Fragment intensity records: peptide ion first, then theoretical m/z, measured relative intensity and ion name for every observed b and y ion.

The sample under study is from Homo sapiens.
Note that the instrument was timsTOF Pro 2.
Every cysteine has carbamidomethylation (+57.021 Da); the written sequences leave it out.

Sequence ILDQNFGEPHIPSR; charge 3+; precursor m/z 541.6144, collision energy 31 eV
mz:342.2024, y:39, ion:b3
mz:353.7034, y:58, ion:y6 2+
mz:359.2037, y:35, ion:y3
mz:472.2878, y:62, ion:y4
mz:609.3467, y:29, ion:y5
mz:641.3204, y:54, ion:y11 2+
mz:698.8339, y:45, ion:y12 2+
mz:706.3995, y:100, ion:y6
mz:755.3759, y:30, ion:y13 2+
mz:835.4421, y:37, ion:y7
mz:892.4636, y:26, ion:y8
mz:1039.5320, y:28, ion:y9
mz:1153.5748, y:26, ion:y10

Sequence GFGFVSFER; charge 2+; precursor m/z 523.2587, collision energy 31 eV
mz:175.1190, y:5, ion:y1
mz:205.0972, y:4, ion:b2
mz:262.1186, y:9, ion:b3
mz:304.1616, y:6, ion:y2
mz:409.1870, y:6, ion:b4
mz:451.2299, y:13, ion:y3
mz:508.2554, y:3, ion:b5
mz:538.2620, y:83, ion:y4
mz:595.2875, y:3, ion:b6
mz:637.3304, y:99, ion:y5
mz:742.3559, y:2, ion:b7
mz:784.3988, y:26, ion:y6
mz:841.4203, y:100, ion:y7
mz:988.4887, y:1, ion:y8

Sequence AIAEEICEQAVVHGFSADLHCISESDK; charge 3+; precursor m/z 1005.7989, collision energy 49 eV
mz:514.2507, y:29, ion:b5
mz:544.7557, y:84, ion:y9 2+
mz:565.2464, y:75, ion:y5
mz:627.3348, y:22, ion:b6
mz:783.3486, y:33, ion:y14 2+
mz:787.3655, y:31, ion:b7
mz:838.3611, y:37, ion:y7
mz:851.8781, y:100, ion:y15 2+
mz:901.4124, y:37, ion:y16 2+
mz:916.4081, y:27, ion:b8
mz:964.4464, y:50, ion:b18 2+
mz:986.4651, y:49, ion:y18 2+
mz:1088.5040, y:38, ion:y9
mz:1089.5178, y:36, ion:b20 2+
mz:1115.0156, y:33, ion:y20 2+
mz:1195.0310, y:43, ion:y21 2+
mz:1214.5721, y:25, ion:b11
mz:1251.5730, y:26, ion:y22 2+
mz:1316.0944, y:37, ion:y23 2+
mz:1416.1342, y:50, ion:y25 2+
mz:1508.6686, y:25, ion:y13

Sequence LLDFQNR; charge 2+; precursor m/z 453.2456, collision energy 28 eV
mz:342.2024, y:96, ion:b3
mz:417.2205, y:26, ion:y3
mz:564.2889, y:41, ion:y4
mz:679.3158, y:100, ion:y5
mz:792.3999, y:28, ion:y6

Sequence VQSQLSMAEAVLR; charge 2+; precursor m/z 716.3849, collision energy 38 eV
mz:288.2030, y:74, ion:y2
mz:458.3085, y:77, ion:y4
mz:556.3090, y:78, ion:b5
mz:587.3511, y:71, ion:y5
mz:658.3882, y:57, ion:y6
mz:789.4287, y:54, ion:y7
mz:876.4608, y:100, ion:y8
mz:989.5448, y:60, ion:y9
mz:1045.4983, y:99, ion:b10
mz:1117.6034, y:46, ion:y10
mz:1204.6354, y:30, ion:y11

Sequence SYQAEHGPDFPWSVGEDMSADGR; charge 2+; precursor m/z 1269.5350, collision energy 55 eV
mz:379.1612, y:67, ion:b3
mz:418.2045, y:25, ion:y4
mz:505.2365, y:58, ion:y5
mz:579.2409, y:100, ion:b5
mz:636.2770, y:62, ion:y6
mz:716.2998, y:71, ion:b6
mz:937.3680, y:33, ion:y9
mz:985.4010, y:31, ion:b9
mz:1132.4694, y:50, ion:b10

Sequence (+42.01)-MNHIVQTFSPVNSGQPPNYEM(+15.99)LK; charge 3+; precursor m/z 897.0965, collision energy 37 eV
mz:504.2469, y:100, ion:y8 2+
mz:538.2442, y:60, ion:b4
mz:599.2897, y:52, ion:b10 2+
mz:637.3126, y:23, ion:b5
mz:697.3245, y:51, ion:y12 2+
mz:749.3614, y:54, ion:b13 2+
mz:765.3712, y:49, ion:b6
mz:777.8721, y:52, ion:b14 2+
mz:795.3851, y:22, ion:y14 2+
mz:813.3811, y:9, ion:y6
mz:866.4189, y:20, ion:b7
mz:890.4278, y:42, ion:b16 2+
mz:910.4339, y:37, ion:y7
mz:912.4352, y:27, ion:y16 2+
mz:1007.4866, y:24, ion:y8
mz:1013.4873, y:27, ion:b8
mz:1026.9884, y:31, ion:y18 2+
mz:1100.5193, y:19, ion:b9
mz:1258.6156, y:16, ion:y22 2+
mz:1296.6405, y:9, ion:b11
mz:1682.7955, y:56, ion:b15

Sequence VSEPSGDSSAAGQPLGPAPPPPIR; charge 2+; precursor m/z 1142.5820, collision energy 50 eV
mz:385.2558, y:98, ion:y3
mz:482.3085, y:39, ion:y4
mz:676.4141, y:67, ion:y6
mz:844.5040, y:45, ion:y8
mz:901.5254, y:65, ion:y9
mz:988.4218, y:31, ion:b11
mz:1111.6622, y:45, ion:y11
mz:1173.5018, y:100, ion:b13
mz:1296.7423, y:48, ion:y13
mz:1383.6387, y:72, ion:b15

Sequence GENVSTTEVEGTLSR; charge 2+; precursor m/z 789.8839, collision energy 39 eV
mz:301.1143, y:97, ion:b3
mz:375.2350, y:40, ion:y3
mz:400.1827, y:36, ion:b4
mz:476.2827, y:17, ion:y4
mz:487.2147, y:49, ion:b5
mz:533.3042, y:100, ion:y5
mz:588.2624, y:60, ion:b6
mz:662.3468, y:84, ion:y6
mz:689.3101, y:22, ion:b7
mz:761.4152, y:58, ion:y7
mz:818.3527, y:7, ion:b8
mz:890.4578, y:62, ion:y8
mz:917.4211, y:21, ion:b9
mz:991.5055, y:91, ion:y9
mz:1046.4636, y:26, ion:b10
mz:1092.5531, y:99, ion:y10
mz:1179.5852, y:89, ion:y11
mz:1204.5328, y:17, ion:b12
mz:1278.6536, y:8, ion:y12
mz:1392.6965, y:23, ion:y13

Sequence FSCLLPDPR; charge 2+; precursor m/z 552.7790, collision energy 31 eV
mz:272.1717, y:100, ion:y2
mz:395.1384, y:50, ion:b3
mz:484.2514, y:73, ion:y4
mz:508.2224, y:46, ion:b4
mz:597.3355, y:53, ion:y5
mz:621.3065, y:35, ion:b5
mz:710.4196, y:65, ion:y6
mz:718.3593, y:63, ion:b6
mz:833.3862, y:36, ion:b7
mz:870.4502, y:42, ion:y7
mz:957.4822, y:37, ion:y8